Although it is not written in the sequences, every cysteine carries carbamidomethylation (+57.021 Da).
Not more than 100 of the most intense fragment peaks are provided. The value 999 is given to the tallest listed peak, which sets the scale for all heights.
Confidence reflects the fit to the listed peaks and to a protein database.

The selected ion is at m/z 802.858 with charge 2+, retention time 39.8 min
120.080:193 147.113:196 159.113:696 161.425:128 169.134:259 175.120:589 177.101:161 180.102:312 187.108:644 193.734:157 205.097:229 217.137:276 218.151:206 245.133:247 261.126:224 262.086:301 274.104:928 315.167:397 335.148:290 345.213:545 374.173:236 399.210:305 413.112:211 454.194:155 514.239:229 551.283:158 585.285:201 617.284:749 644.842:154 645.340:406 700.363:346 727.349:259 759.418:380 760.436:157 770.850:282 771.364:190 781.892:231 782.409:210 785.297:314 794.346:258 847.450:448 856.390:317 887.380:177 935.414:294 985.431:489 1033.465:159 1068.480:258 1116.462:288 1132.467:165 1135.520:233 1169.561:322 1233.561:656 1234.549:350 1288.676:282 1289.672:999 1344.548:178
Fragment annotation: 175.120 = y1; 217.137 = a2; 245.133 = b2; 374.173 = b3; 399.210 = y3; 514.239 = y4; 727.349 = y6; 794.346 = parent-NH3^2+; 856.390 = y7; 985.431 = y8; 1132.467 = y9
Leading candidate: LMEVM[+15.9949]EENVDHSR (99%)
Formula: C64H105N19O25S2 | Cleavages seen: 9 of 12 | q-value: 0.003 | Residues the ladder does not order: L1-M2, N8-V9, H11-S12

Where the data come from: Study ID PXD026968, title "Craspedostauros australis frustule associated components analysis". The biological source of the sample is Craspedostauros australis. The sample: material: frustule (cell wall) extract. Protease: trypsin. Analysis was carried out on Q Exactive HF.